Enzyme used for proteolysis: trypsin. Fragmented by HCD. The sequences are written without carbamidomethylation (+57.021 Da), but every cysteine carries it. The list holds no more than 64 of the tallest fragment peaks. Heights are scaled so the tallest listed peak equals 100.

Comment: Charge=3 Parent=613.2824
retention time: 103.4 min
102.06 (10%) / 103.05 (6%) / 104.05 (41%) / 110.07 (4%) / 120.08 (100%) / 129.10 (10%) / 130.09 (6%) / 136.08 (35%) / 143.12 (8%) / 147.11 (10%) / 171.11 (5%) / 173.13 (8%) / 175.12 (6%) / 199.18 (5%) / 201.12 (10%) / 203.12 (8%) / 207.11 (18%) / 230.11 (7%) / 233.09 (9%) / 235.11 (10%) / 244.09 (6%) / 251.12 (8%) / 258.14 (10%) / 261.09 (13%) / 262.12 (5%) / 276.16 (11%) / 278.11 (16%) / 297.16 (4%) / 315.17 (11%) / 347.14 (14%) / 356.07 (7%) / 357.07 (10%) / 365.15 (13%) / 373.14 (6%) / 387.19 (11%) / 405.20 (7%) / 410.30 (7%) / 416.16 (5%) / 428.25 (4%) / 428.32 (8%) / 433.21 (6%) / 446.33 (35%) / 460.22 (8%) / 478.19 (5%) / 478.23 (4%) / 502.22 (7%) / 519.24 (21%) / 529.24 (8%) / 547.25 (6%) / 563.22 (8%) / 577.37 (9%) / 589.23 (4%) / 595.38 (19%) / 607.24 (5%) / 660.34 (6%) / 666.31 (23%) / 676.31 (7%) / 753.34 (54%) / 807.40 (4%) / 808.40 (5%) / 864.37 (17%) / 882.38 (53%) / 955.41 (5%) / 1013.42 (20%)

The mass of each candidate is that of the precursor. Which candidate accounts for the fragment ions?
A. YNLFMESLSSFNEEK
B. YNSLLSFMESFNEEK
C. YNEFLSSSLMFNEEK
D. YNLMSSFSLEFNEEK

YNSLLSFMESFNEEK, labeled B. b and y ions that find a matching peak: 7 for A, 11 for B, 6 for C and 6 for D.

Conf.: confident, 99%
Assigned peaks: imm E (102.06), imm M (104.05), imm F (120.08), y1-H2O (129.10), y1-NH3 (130.09), imm Y (136.08), y1 (147.11), internal SL-CO (173.13), internal SL (201.12), internal SF-CO (207.11), internal SF (235.11), internal NE (244.09), y4-H2O²⁺ (251.12), y2-H2O (258.14), b2-NH3 (261.09), internal FN (262.12), y2 (276.16), b2 (278.11), internal NSL-H2O (297.16), internal NSL (315.17), b3-H2O (347.14), b3 (365.15), internal NEE (373.14), y3-H2O (387.19), y3 (405.20), internal NSLL (428.25), b4-H2O (460.22), internal ESFN (478.19), b4 (478.23), y4-NH3 (502.22), y4 (519.24), b6-H2O (660.34), y5 (666.31), y6 (753.34), b7-H2O (807.40), y7-H2O (864.37), y7 (882.38), y8 (1013.42)